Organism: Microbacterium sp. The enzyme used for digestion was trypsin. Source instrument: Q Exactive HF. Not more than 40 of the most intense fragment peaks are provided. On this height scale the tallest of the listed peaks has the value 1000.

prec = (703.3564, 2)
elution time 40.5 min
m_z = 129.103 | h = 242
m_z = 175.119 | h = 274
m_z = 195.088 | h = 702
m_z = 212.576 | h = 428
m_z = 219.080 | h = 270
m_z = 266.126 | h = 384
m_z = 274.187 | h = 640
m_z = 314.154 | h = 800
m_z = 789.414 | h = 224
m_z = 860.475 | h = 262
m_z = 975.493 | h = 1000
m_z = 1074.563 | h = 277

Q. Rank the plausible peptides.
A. MSLVDASKNEGVR
Confidence in the match: confident, 99%

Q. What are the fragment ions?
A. y9 975.493, b3-H2O 314.154, y2 274.187, y10 1074.563, y1 175.119, b2 219.080, y8 860.475, y7 789.414